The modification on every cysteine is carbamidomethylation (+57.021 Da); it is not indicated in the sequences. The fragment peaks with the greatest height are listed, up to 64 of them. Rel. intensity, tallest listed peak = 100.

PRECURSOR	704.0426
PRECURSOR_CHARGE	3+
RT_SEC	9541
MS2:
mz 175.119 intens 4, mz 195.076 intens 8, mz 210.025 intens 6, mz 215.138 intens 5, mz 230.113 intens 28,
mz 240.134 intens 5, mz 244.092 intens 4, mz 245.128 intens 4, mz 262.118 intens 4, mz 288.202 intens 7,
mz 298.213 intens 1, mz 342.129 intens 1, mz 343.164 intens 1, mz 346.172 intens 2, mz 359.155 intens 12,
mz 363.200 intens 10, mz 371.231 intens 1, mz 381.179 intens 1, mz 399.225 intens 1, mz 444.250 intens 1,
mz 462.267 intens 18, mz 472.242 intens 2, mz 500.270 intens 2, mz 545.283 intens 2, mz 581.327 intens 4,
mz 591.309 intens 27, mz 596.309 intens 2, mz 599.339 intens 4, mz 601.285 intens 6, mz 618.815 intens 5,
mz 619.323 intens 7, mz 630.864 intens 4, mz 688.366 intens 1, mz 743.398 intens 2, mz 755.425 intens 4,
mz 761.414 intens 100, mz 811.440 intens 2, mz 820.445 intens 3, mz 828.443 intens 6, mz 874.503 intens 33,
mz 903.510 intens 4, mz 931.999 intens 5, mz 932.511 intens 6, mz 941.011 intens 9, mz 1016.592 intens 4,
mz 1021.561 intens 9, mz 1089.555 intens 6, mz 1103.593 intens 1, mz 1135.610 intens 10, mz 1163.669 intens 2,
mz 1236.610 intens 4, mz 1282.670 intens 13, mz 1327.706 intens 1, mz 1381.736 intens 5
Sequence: TQEIEKVFNFLGLEVSTR, 99%
PTMs: none
Molecular formula: C95H152N24O30
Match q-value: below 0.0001
Order taken from the database: T1-Q2, G12-L13, S16-T17
Interpreted peaks: 175.119 y1, 230.113 b2, 262.118 FN internal, 342.129 b3-NH3, 346.172 y3-NH3, 359.155 b3, 363.200 y3, 371.231 IEK internal, 399.225 GLEV internal, 444.250 y4-H2O, 462.267 y4, 472.242 b4, 500.270 EIEK internal, 545.283 b9++, 591.309 y5, 601.285 b5, 618.815 b10++, 743.398 y7-H2O, 755.425 y13++, 761.414 y7, 811.440 y14-NH3++, 828.443 b7, 874.503 y8, 931.999 y16-H2O++, 941.011 y16++, 1021.561 y9, 1089.555 b9, 1135.610 y10, 1236.610 b10, 1282.670 y11, 1381.736 y12

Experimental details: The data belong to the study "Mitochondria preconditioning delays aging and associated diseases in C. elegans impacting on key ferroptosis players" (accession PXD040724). The sample under study is from Caenorhabditis elegans. Conditions of this sample: material: whole worms; extract: tryptic digest of worm lysate. Proteins were subjected to digestion with trypsin. Instrument: Q Exactive.